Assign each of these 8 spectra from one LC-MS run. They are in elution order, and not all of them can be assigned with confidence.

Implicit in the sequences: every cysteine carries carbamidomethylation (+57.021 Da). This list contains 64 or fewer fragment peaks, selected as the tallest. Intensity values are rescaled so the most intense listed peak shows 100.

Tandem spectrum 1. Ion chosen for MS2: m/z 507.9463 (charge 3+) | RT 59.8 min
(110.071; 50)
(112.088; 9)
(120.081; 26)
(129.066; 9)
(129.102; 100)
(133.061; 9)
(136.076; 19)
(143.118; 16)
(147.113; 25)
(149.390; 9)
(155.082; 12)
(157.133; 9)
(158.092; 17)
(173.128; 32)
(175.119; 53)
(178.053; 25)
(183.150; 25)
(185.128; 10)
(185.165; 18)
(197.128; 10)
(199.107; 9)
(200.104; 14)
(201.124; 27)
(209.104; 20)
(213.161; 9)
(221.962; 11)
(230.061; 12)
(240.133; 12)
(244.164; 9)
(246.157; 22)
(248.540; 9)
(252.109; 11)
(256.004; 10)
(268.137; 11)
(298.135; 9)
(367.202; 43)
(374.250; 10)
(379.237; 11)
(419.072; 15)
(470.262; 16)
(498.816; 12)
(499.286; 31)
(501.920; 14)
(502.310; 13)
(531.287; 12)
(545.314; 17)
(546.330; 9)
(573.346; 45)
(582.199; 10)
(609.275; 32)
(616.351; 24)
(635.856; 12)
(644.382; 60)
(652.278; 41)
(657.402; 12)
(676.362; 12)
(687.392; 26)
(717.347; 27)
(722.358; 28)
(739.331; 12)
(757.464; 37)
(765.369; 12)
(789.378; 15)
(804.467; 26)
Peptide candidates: {"(carb)-AHSGAQGLLAAQKAR": 0.85}
Ions assigned: 110.071 imm(H) | 112.088 imm(R-NH3) | 158.092 y1-NH3 | 175.119 y1 | 246.157 y2 | 252.109 b2 | 298.135 b6^2 | 374.250 y3 | 379.237 y7^2 | 502.310 y4 | 573.346 y5 | 644.382 y6 | 652.278 b7 | 757.464 y7 | 765.369 b8

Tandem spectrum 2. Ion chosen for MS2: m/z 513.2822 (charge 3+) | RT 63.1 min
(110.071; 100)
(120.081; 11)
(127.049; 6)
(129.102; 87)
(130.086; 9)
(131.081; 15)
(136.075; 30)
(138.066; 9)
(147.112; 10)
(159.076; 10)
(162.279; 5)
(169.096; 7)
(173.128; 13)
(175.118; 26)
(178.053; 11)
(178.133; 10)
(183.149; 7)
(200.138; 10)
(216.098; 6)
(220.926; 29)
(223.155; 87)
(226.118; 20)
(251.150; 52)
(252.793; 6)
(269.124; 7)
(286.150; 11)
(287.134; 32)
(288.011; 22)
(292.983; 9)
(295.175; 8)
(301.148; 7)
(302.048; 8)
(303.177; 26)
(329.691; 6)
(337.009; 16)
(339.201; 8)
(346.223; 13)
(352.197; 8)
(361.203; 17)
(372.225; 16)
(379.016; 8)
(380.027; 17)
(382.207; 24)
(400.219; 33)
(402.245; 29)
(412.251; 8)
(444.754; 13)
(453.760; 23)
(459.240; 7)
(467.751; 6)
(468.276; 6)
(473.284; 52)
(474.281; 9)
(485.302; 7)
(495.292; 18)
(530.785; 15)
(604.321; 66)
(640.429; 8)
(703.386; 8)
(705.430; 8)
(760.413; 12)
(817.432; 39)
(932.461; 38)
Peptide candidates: {"HILNKN(deam)GGVMAVGAR": 0.99}
Ions assigned: 110.071 imm(H) | 175.118 y1 | 223.155 a2 | 251.150 b2 | 286.150 y3-NH3 | 295.175 b5-NH3^2 | 301.148 int(KN(deam)G) | 303.177 y3 | 346.223 b3-H2O | 352.197 y7^2 | 361.203 b6^2 | 402.245 y4 | 459.240 b9-NH3^2 | 473.284 y5 | 530.785 y11^2 | 604.321 y6 | 703.386 y7 | 760.413 y8 | 817.432 y9 | 932.461 y10

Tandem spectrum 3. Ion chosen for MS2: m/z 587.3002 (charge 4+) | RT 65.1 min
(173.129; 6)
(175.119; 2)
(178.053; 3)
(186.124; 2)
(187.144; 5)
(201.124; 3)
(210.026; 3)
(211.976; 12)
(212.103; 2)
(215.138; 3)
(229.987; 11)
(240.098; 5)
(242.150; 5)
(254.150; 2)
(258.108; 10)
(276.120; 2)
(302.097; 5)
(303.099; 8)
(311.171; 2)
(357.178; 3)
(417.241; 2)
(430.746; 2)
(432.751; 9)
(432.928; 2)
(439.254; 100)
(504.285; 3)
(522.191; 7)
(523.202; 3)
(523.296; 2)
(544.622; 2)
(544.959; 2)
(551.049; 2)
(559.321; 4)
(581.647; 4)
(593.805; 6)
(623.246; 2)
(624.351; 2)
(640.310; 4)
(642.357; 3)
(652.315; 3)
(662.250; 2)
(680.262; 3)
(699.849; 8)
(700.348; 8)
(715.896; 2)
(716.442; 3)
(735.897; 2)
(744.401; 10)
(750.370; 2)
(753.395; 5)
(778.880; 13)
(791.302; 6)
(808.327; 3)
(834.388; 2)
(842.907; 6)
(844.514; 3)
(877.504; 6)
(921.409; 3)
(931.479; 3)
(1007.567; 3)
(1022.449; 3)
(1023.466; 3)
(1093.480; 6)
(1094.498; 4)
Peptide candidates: {"SSTVATLQGTPDHGDPRTPGPPR with an M+2 precursor": 0.99}
Ions assigned: 173.129 int(TV-CO) | 175.119 y1 | 187.144 int(TL-CO) | 201.124 int(TV) | 215.138 int(TL) | 242.150 int(LQ) | 258.108 b3-H2O | 276.120 b3 | 357.178 b4-H2O | 430.746 y8-NH3^2 | 439.254 y8^2 | 522.191 int(PDHGD) | 523.296 y5 | 593.805 y11^2 | 624.351 y6 | 640.310 b19^3 | 642.357 b7-H2O | 699.849 y13^2 | 700.348 y13^2 iso1 | 750.370 y14^2 | 778.880 y15^2 | 834.388 y16-NH3^2 | 842.907 y16^2 | 877.504 y8

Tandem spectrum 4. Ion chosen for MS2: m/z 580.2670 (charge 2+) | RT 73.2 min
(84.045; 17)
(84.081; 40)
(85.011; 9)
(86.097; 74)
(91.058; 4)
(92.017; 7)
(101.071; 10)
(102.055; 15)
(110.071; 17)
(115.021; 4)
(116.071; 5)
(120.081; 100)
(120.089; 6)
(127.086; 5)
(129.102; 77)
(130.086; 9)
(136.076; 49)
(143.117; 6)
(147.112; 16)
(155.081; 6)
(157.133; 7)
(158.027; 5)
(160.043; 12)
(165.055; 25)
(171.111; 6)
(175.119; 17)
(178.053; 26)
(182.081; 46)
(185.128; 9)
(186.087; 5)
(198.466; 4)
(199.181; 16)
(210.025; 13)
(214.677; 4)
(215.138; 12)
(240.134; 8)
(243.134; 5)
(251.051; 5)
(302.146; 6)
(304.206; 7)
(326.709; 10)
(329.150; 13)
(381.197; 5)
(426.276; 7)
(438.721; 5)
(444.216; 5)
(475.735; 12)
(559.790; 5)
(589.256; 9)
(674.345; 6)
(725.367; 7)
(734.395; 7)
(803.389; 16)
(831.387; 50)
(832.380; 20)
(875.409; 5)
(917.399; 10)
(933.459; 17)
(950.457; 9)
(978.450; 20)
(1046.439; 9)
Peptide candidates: {"LEERSSEFY": 0.95}
Ions assigned: 84.045 imm(E-H2O) | 86.097 imm(L/I) | 102.055 imm(E) | 120.081 imm(F) | 136.076 imm(Y) | 182.081 y1 | 215.138 a2 | 243.134 b2 | 329.150 y2 | 803.389 a7 | 831.387 b7 | 917.399 y7 | 950.457 a8 | 978.450 b8 | 1046.439 y8

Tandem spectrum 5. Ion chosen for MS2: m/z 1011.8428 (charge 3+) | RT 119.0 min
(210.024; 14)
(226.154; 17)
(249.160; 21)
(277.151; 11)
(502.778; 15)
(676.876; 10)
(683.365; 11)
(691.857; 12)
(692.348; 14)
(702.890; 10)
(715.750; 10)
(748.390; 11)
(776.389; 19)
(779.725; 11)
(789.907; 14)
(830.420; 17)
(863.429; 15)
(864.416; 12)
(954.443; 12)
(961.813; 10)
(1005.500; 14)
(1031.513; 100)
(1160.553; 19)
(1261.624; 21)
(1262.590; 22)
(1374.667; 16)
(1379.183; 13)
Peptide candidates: {"YLPKLASGEHIAAFCLTEPASGSDAASIR with an M+1 precursor": 0.90}
Ions assigned: 226.154 int(PK) | 249.160 a2 | 277.151 b2 | 776.389 y8 | 863.429 y9 | 1005.500 parent-H2O^3 | 1031.513 y11 | 1160.553 y12 | 1261.624 y13 | 1374.667 y14

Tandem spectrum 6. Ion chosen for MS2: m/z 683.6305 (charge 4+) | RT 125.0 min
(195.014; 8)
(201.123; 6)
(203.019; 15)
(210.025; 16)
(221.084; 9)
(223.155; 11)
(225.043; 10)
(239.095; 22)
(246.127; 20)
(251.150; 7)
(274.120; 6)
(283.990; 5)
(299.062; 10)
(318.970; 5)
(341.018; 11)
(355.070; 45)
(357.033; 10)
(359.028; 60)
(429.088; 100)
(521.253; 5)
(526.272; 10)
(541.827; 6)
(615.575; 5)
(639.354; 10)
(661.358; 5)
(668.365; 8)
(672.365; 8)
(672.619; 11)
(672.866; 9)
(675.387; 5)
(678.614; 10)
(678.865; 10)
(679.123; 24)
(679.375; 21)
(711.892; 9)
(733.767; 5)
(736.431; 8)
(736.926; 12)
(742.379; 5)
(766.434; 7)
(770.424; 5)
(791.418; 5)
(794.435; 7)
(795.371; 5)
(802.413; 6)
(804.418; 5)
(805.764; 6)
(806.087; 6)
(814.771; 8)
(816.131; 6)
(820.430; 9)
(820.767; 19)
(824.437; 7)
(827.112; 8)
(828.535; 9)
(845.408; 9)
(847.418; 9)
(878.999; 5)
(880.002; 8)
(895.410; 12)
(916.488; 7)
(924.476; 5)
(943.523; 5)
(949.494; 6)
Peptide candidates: {"ANTFVAELKGLDPARVN(deam)VPVIGGHAGK": 0.25, "AN(deam)TFVAELKGLDPARVNVPVIGGHAGK": 0.15, "ANTFVAELKGLDPARVNVPVIGGHAGK with an M+1 precursor": 0.10}
Ions assigned (first sequence): 526.272 y6 | 639.354 y7 | 678.865 b13^2 | 679.123 parent-H2O^4 | 679.375 parent-NH3^4 | 736.926 y15^2 | 794.435 y16^2 | 943.523 y19^2

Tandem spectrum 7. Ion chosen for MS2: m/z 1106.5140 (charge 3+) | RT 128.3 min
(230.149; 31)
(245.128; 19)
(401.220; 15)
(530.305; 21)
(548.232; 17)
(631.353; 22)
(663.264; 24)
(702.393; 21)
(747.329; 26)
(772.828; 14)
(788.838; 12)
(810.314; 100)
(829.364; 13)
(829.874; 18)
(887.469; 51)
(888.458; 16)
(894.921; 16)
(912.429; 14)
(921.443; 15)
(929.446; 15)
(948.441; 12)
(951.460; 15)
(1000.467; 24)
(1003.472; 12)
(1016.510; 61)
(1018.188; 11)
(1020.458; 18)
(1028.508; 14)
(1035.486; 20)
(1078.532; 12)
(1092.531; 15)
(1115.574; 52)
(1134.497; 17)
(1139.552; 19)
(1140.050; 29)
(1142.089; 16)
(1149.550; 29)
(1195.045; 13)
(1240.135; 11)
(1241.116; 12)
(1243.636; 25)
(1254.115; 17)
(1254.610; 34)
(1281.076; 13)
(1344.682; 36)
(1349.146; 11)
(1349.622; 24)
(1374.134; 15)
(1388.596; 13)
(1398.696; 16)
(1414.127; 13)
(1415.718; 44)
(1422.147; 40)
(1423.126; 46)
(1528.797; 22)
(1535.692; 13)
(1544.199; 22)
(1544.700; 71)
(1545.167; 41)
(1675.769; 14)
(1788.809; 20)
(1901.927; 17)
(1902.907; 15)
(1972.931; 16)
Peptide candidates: {"TKPFPWGDGNHTLFHN(deam)PHVNPLPTGYEDE": 0.45, "TKPFPWGDGN(deam)HTLFHNPHVNPLPTGYEDE": 0.35}
Ions assigned (first sequence): 230.149 b2 | 548.232 int(PTGYE) | 663.264 int(PTGYED) | 810.314 y7 | 912.429 b8-NH3 | 929.446 b8 | 1020.458 y9 | 1092.531 b19^2 | 1134.497 y10 | 1149.550 b20^2 | 1195.045 y21^2 | 1254.610 b22^2 | 1281.076 y23^2 | 1344.682 b24-H2O^2 | 1374.134 y24^2 | 1414.127 y25-NH3^2 | 1535.692 y27-H2O^2 | 1544.700 y27^2

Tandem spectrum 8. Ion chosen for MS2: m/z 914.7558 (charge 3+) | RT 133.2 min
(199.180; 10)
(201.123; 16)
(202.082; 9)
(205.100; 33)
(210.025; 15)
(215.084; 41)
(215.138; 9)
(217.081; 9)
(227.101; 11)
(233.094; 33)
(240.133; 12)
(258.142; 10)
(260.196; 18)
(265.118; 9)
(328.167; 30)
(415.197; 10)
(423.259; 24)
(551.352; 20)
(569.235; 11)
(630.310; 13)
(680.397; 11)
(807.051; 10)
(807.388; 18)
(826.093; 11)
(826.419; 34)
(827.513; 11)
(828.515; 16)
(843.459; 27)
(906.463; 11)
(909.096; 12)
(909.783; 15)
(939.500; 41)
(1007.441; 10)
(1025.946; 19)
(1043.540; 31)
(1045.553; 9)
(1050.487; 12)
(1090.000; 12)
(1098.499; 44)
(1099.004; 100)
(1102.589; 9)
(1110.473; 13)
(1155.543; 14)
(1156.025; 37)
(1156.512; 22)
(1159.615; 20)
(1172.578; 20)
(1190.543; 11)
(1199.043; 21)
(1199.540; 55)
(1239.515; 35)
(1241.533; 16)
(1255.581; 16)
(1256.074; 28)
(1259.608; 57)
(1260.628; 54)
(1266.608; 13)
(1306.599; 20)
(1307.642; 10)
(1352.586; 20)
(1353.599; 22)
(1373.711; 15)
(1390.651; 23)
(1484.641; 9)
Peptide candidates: {"MTLSNPSELDELMSEEAYEKYIK, carrying a sodium ion in place of a proton (+21.982 Da) at an undetermined site": 0.90}
Ions assigned: 201.123 int(LS) | 202.082 int(SN) | 205.100 a2 | 215.084 b2-H2O | 215.138 int(TL) | 217.081 int(SE) | 233.094 b2 | 240.133 int(EK-H2O) | 258.142 int(EK) | 260.196 y2 | 328.167 b3-H2O | 415.197 b4-H2O | 423.259 y3 | 551.352 y4 | 630.310 y10^2 | 680.397 y5 | 843.459 y6 | 1043.540 y8 | 1090.000 y18-NH3^2 | 1098.499 y18^2 | 1099.004 y18^2 iso1 | 1110.473 b10 | 1172.578 y9 | 1199.043 y20^2 | 1199.540 y20^2 iso1 | 1239.515 b11 | 1255.581 y21^2 | 1256.074 y21^2 iso1 | 1259.608 y10 | 1352.586 b12 | 1353.599 b12 iso1 | 1390.651 y11

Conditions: Species in the dataset: Homo sapiens and Mus musculus. Enzyme used for proteolysis: trypsin. These spectra were measured on Q Exactive.